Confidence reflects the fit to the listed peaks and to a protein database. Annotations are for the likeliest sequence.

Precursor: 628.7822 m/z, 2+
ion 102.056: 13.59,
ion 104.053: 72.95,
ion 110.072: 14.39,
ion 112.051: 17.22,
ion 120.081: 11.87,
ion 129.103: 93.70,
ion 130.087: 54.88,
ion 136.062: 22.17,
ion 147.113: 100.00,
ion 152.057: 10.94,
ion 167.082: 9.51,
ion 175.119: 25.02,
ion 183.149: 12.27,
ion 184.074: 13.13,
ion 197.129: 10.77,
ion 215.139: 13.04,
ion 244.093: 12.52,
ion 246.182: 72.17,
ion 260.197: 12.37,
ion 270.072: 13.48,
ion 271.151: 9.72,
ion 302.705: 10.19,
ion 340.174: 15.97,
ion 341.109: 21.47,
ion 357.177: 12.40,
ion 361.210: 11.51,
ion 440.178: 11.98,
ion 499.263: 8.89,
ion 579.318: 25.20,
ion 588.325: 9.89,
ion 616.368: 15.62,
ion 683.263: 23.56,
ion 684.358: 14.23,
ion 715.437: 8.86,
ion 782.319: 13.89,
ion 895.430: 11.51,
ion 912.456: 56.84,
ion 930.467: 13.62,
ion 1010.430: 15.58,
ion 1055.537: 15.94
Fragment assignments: 147.113 [y1], 260.197 [y2], 616.368 [y5], 715.437 [y6], 129.103 [y1-H2O], 130.087 [y1-NH3], 244.093 [GDA internal], 357.177 [NEL internal], 102.056 [Imm-E], 104.053 [Imm-M]
Candidates:
* MS[+79.9663]GDAVNELLK (90%)
PTMs: phosphorylation on S2 | Chemical formula: C49H86N13O21PS | Share of listed intensity explained: 43% | Bond coverage: 4 of 10 | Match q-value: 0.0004 | Measured neutral mass: 1255.550 Da | Order not fixed by the main ion series: M1-A5, N7-L9

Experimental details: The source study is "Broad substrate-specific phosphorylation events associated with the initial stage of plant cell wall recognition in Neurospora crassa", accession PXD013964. Organism of origin: Neurospora crassa. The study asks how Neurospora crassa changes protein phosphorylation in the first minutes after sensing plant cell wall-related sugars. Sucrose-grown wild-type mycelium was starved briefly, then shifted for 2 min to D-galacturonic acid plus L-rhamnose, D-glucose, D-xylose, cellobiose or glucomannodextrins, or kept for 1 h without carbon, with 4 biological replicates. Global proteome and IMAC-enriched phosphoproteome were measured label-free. Sample details: strain: FGSC 2489; genotype: wild type; medium: Vogel's salts, pre-grown on 2% sucrose; treatment: D-xylose; dose: 2 mM; time: 2 minute; extract: IMAC phosphopeptide enrichment. Enzyme used for proteolysis: trypsin. Acquisition was done on Q Exactive.